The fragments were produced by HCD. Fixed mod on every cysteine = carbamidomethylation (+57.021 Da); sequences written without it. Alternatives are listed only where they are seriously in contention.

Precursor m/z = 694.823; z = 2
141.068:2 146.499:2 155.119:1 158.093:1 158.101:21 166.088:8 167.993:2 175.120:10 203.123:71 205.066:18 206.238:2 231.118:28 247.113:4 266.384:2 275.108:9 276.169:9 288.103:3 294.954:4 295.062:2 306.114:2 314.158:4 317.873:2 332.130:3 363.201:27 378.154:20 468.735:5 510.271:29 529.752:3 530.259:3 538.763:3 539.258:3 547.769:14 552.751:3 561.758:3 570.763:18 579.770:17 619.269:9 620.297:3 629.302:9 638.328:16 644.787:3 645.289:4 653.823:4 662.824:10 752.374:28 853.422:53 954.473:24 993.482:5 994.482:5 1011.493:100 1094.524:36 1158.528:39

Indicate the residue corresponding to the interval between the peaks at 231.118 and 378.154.
It works out to 147.036, which fits methionine (M) with oxidation (residue mass 147.035).

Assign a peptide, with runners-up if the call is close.
MVM(ox)GTTNQFSTR
P(correct): 99%

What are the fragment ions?
mz,ion
1011.493,y9
203.123,a2
853.422,y7
1158.528,y10
1094.524,y10-CH4SO
510.271,y4
231.118,b2
752.374,y6
363.201,y3
954.473,y8
378.154,b3
570.763,y10-H2O 2+
205.066,int(M(ox)G)
579.770,y10 2+
638.328,y5
547.769,y10-CH4SO 2+
662.824,precursor-CH4SO 2+
175.120,y1
629.302,y11 2+
276.169,y2
994.482,y9-H2O isotope
468.735,y8-H2O 2+
993.482,y9-H2O
247.113,int(VM(ox))
288.103,int(M(ox)GT-H2O)
620.297,y11-H2O 2+
306.114,int(M(ox)GT)
158.093,y1-NH3

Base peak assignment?
m/z 1011.493 is y9: the last 9 residues (GTTNQFSTR), charge 1+.

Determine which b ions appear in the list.
b2 and b3.

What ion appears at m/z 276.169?
The peak at m/z 276.169 is y2: the last 2 residues (TR), charge 1+.

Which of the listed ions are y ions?
y1, y2, y3, y4, y5, y6, y7, y8, y9, y10 and y11.